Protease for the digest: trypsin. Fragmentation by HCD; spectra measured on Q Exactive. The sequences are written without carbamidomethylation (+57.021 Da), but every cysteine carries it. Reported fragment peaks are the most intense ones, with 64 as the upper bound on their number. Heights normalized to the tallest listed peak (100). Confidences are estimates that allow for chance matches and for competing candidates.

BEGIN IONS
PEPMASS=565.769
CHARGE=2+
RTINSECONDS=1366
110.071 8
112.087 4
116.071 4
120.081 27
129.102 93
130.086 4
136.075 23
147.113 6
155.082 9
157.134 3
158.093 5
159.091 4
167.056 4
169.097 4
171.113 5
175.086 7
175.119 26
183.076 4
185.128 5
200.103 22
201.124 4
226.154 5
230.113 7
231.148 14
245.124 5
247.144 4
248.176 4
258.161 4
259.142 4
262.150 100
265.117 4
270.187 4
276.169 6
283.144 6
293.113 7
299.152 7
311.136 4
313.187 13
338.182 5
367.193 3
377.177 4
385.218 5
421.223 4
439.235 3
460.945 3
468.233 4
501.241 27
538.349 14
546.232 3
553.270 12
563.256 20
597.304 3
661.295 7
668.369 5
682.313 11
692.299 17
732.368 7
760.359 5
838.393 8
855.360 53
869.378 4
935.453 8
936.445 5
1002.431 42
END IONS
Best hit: KFYEWDSR
Chance of being right: 0.99
Alternative assignments: none
Modified residues: none
Elemental formula: C53H71N13O15
Monoisotopic mass: 1129.5193 Da
Backbone bonds with an ion: 7 of 7
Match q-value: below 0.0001
Matched peaks: 112.09 -> Imm-R-NH3, 120.08 -> Imm-F, 136.08 -> Imm-Y, 158.09 -> y1-NH3+, 159.09 -> Imm-W, 175.12 -> y1+, 245.12 -> y2-NH3+, 248.18 -> a2+, 258.16 -> b2-H2O+, 259.14 -> b2-NH3+, 262.15 -> y2+, 265.12 -> int YE-CO, 276.17 -> b2+, 283.14 -> int FY-CO, 293.11 -> int YE, 311.14 -> int FY, 377.18 -> y3+, 421.22 -> b3-H2O+, 439.24 -> b3+, 546.23 -> y4-NH3+, 563.26 -> y4+, 692.30 -> y5+, 855.36 -> y6+, 869.38 -> b6+, 1002.43 -> y7+